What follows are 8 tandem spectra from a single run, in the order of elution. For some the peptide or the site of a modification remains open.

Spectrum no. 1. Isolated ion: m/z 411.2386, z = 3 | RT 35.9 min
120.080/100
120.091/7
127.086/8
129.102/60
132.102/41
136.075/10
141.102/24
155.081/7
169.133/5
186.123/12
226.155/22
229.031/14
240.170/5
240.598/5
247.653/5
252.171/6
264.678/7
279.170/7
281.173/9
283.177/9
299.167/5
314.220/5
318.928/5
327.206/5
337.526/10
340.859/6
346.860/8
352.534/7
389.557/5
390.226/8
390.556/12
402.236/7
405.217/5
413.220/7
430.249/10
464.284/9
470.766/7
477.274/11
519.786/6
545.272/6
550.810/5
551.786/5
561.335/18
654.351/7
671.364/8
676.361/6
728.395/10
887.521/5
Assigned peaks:
  132.10 y1+ +L
  279.17 y2+ +F
  561.34 y5+ +GPK
  281.17 y5++
  676.36 y6+ +D
  186.12 b2+ +GK
  314.22 b3+ +K
  671.36 b6+ +LED
  728.40 b7+ +G
  413.22 b8++ +P
  477.27 b9++ +K
  550.81 b10++ +F
  654.35 b6-NH3+
  127.09 int(GP-CO)
  155.08 int(GP)
  226.16 int(PK)
  283.18 int(GPK)
  120.08 imm F
Putative peptide: GKKLEDGPKFL
ID confidence: moderate
Close rivals: [Carbamidomethyl]-KKLEDGPKFL (very low)

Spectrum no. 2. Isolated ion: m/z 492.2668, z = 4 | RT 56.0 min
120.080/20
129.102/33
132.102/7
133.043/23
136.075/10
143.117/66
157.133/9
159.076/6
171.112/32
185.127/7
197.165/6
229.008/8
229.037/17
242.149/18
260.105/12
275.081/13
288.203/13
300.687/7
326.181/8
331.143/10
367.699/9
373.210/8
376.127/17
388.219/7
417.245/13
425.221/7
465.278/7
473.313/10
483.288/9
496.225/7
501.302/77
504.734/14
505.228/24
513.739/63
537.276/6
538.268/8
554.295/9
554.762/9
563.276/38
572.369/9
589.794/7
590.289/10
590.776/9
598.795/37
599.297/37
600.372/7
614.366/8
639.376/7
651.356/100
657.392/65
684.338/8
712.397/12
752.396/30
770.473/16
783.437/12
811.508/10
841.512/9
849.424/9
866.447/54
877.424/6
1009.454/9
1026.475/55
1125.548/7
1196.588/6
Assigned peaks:
  132.10 y1+ +L
  288.20 y2+ +R
  417.25 y3+ +E
  651.36 y5+ +PH
  326.18 y5++
  752.40 y6+ +T
  866.45 y7+ +N
  1026.48 y8+ +C[Carbamidomethyl]
  513.74 y8++
  1125.55 y9+ +V
  563.28 y9++
  1196.59 y10+ +A
  598.80 y10++
  388.22 b4+
  501.30 b5+ +L
  600.37 b6+ +V
  300.69 b6++
  657.39 b7+ +G
  770.47 b8+ +L
  841.51 b9+ +A
  537.28 y4-NH3+
  367.70 y6-H2O++
  849.42 y7-NH3+
  1009.45 y8-NH3+
  504.73 y8-H2O++
  505.23 y8-NH3++
  554.76 y9-NH3++
  589.79 y10-H2O++
  483.29 b5-H2O+
  242.15 b5-H2O++
  639.38 b7-H2O+
  143.12 int(GL-CO)
  157.13 int(LA-CO)
  159.08 int(TG)
  171.11 int(GL)
  185.13 int(LA)
  260.11 int(VC[Carbamidomethyl])
  275.08 int(C[Carbamidomethyl]N)
  331.14 int(AVC[Carbamidomethyl])
  373.21 int(TTGL)
  376.13 int(C[Carbamidomethyl]NT)
  133.04 imm C(cam)
  599.30 y10++ isotope
Putative peptide: KTTGLVGLAVC[Carbamidomethyl]NTPHERL
ID confidence: very high

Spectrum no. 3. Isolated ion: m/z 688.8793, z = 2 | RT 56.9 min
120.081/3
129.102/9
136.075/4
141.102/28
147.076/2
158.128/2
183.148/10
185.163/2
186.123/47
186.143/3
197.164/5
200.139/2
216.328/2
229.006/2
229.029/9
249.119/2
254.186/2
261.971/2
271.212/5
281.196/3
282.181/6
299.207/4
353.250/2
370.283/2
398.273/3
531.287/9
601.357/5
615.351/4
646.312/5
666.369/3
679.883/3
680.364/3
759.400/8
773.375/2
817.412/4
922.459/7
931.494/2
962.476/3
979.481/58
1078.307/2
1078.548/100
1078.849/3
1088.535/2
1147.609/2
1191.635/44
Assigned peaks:
  531.29 y4+
  646.31 y5+ +D
  759.40 y6+ +L
  922.46 y7+ +Y
  979.48 y8+ +G
  1078.55 y9+ +V
  1191.64 y10+ +L
  186.12 b1+ +[Carbamidomethyl]-K
  299.21 b2+ +L
  398.27 b3+ +V
  615.35 b10++
  281.20 b2-H2O+
  282.18 b2-NH3+
  158.13 a1+
  271.21 a2+
  370.28 a3+
  680.36 p-NH3++
  136.08 imm Y
Putative peptide: [Carbamidomethyl]-KLVGYLDRNLE
ID confidence: low
Close rivals: K[Carbamidomethyl]LVGYLDRNLE (very low)
The site of the modification is ambiguous.

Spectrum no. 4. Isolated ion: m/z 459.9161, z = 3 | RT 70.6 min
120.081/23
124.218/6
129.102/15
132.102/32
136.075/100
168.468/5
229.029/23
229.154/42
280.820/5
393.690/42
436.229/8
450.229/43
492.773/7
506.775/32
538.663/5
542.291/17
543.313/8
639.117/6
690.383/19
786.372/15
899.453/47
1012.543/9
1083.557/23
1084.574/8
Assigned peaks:
  132.10 y1+ +L
  786.37 b6+
  393.69 b6++
  899.45 b7+ +L
  450.23 b7++
  1012.54 b8+ +I
  506.78 b8++
  542.29 b9++ +A
  136.08 imm Y
Putative peptide: KEERAD[Carbamidomethyl]LIAYL
ID confidence: very low
Close rivals: KE[Carbamidomethyl]ERADLIAYL (very low); KEE[Carbamidomethyl]RADLIAYL (very low)
The site of the modification is ambiguous.

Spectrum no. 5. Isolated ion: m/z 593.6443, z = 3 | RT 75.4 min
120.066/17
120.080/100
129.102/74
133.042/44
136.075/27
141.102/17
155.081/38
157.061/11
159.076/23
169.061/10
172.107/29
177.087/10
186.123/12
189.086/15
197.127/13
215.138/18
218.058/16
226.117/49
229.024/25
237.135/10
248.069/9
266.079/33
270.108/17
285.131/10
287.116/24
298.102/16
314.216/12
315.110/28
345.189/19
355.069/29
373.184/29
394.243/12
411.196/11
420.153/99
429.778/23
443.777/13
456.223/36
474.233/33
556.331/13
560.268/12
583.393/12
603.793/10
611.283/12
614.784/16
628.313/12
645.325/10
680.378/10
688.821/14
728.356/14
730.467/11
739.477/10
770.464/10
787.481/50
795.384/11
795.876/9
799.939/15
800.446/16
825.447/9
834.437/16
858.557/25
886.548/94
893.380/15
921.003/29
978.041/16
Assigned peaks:
  266.08 y2+ +C[Carbamidomethyl]S
  420.15 y4+ +PG
  893.38 y9+
  186.12 b2+ +GK
  314.22 b3+ +K
  583.39 b6+ +GVL
  787.48 b8+ +FG
  394.24 b8++
  886.55 b9+ +V
  443.78 b9++
  556.33 b12++ +PGA
  248.07 y2-H2O+
  858.56 a9+
  226.12 int(PGA)
  315.11 int(PGC[Carbamidomethyl])
  373.18 int(PGAF)
  474.23 int(PGAFT)
  120.08 imm F
  133.04 imm C(cam)
Putative peptide: GKKGVLFGVPGAFTPGC[Carbamidomethyl]S
ID confidence: high

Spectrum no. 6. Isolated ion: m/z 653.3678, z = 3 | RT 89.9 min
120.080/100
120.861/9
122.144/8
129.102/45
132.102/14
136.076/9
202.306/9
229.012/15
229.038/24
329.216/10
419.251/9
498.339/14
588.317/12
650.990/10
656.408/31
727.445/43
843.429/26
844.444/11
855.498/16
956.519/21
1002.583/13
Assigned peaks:
  132.10 y1+ +L
  498.34 y4+ +PRI
  656.41 y6+ +SA
  727.45 y7+ +A
  855.50 y8+ +Q
  1002.58 y9+ +F
  588.32 b5+
  843.43 b8+ +PSA
  956.52 b9+ +I
  419.25 y8-H2O++
  120.08 imm F
Putative peptide: KFTPNPSAIFQASAPRIL
ID confidence: high

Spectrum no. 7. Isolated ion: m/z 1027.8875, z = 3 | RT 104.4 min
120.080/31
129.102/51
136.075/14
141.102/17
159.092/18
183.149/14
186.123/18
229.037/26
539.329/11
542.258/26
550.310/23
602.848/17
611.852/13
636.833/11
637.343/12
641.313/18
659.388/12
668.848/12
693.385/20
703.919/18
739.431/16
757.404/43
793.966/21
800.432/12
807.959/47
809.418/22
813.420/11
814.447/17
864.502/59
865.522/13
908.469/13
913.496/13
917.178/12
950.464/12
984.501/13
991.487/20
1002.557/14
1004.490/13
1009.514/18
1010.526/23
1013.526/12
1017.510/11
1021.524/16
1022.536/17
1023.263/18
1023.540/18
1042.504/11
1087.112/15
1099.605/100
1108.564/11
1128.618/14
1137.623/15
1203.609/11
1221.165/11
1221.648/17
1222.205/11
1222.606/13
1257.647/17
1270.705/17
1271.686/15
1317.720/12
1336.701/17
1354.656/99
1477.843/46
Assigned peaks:
  542.26 y5+
  641.31 y6+ +V
  809.42 y8+ +PA
  1354.66 y13+
  611.85 b10++
  703.92 b12++ +LA
  1477.84 b13+ +A
  739.43 b13++
  807.96 b14++ +H
  864.50 b15++ +L
  1221.17 b22++
  1270.71 b23++ +V
  1021.52 y20-H2O++
  602.85 b10-H2O++
  659.39 b11-H2O++
  1128.62 b20-NH3++
  120.08 imm F
Putative peptide: KLLSH[Carbamidomethyl]C[Carbamidomethyl]LLVTLAAHLPAEFTPAVHASLD
ID confidence: very low

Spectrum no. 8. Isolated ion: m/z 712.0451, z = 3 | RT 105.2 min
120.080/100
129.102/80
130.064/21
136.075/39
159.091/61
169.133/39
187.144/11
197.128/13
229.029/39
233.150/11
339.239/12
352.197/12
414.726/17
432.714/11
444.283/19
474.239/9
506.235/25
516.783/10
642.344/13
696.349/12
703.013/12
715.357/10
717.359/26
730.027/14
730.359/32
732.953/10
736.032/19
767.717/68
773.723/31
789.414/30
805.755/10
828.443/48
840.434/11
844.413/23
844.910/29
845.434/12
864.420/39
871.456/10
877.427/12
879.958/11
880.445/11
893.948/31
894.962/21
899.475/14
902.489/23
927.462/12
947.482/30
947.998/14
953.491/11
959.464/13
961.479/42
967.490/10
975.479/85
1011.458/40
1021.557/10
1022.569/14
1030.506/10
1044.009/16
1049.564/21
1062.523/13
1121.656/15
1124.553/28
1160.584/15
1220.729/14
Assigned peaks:
  444.28 y4+
  828.44 y8+
  414.73 y8++
  899.48 y9+ +A
  642.34 b5+
  789.41 b6+ +F
  902.49 b7+ +I
  1049.56 b8+ +F
  339.24 int(PLK)
  120.08 imm F
  159.09 imm W
Putative peptide: KED[Carbamidomethyl]LVFIFWAPESAPLKS
ID confidence: very low
Close rivals: KE[Carbamidomethyl]DLVFIFWAPESAPLKS (very low)
The site of the modification is ambiguous.

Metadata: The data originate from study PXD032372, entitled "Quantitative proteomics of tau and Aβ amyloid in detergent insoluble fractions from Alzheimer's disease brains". Biological source: Homo sapiens. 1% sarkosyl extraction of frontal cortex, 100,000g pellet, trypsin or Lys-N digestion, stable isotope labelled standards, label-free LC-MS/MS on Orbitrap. Digestion enzyme: Lys-N. Fragmentation: HCD; instrument: Orbitrap Eclipse.